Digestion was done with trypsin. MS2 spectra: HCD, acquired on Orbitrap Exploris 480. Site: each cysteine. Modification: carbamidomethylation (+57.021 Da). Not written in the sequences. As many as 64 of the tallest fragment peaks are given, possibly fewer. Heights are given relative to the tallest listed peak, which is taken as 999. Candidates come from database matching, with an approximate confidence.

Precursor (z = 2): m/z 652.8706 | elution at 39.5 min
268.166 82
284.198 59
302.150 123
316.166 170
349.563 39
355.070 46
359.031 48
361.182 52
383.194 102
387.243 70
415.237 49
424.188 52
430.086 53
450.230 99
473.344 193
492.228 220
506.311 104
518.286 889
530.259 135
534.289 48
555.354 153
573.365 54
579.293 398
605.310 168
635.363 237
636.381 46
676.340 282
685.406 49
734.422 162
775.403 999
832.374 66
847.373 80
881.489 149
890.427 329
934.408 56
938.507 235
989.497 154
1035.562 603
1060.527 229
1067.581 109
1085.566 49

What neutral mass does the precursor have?
1303.727 Da, obtained as 2 × (m/z − 1.00728).

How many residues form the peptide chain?
12 amino acid residues.

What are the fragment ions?
internal-PGF 302.150, y4 506.311, y9²⁺ 518.286, internal-PGFVE 530.259, y6 734.422, y7 881.489, y8 938.507, y9 1035.562

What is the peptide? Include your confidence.
LGVPGFVEFLAR (confidence 99%)
Probable second peptide in the scan: IIGIDLGTTNSVVAIMEGR [z=3] - b3 284.198, y3 361.182, y4 492.228, y5 605.310